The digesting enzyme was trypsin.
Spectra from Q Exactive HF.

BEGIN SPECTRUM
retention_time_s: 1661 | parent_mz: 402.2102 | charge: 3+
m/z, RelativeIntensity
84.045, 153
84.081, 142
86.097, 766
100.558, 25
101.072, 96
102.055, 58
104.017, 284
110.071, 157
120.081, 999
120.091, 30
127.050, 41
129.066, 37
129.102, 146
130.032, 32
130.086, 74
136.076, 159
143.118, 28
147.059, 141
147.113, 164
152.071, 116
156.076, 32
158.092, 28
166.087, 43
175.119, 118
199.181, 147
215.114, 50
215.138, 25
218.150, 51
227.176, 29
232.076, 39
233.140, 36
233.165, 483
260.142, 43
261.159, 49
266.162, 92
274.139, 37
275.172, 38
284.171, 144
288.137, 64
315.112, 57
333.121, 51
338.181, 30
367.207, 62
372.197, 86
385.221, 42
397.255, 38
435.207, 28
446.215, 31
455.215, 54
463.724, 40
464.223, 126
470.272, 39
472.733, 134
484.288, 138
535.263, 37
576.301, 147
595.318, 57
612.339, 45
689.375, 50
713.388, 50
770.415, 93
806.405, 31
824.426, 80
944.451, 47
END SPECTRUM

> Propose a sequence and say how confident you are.
  FIC[Propionamide]GTQSIHK (near certain, 99%)

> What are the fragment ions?
| m/z | ion |
|---|---|
| 120.081 | imm. F |
| 86.097 | imm. L/I |
| 233.165 | a2 |
| 147.113 | y1 |
| 110.071 | imm. H |
| 84.045 | imm. Q-NH3 |
| 129.102 | y1-H2O |
| 284.171 | y2 |
| 84.081 | imm. K-NH3 |
| 484.288 | y4 |
| 472.733 | y8^2+ |
| 464.223 | y8-NH3^2+ |
| 101.072 | imm. Q |
| 770.415 | y7 |
| 266.162 | y2-H2O |
| 130.086 | y1-NH3 |
| 288.137 | internal IC[Propionamide] |
| 595.318 | y5-NH3 |
| 315.112 | internal C[Propionamide]GT-H2O |
| 333.121 | internal C[Propionamide]GT |
| 713.388 | y6 |
| 261.159 | b2 |
| 944.451 | y8 |
| 612.339 | y5 |
| 260.142 | internal IC[Propionamide]-CO |
| 463.724 | y8-H2O^2+ |
| 232.076 | internal C[Propionamide]G |
| 397.255 | y3 |
| 338.181 | internal SIH |
| 435.207 | b3 |

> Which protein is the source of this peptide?
2-amino-3-ketobutyrate coenzyme A ligase, mitochondrial (GCAT, Q0P5L8), residues 104 to 113.

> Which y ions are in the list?
y1, y2, y3, y4, y5, y6, y7 and y8.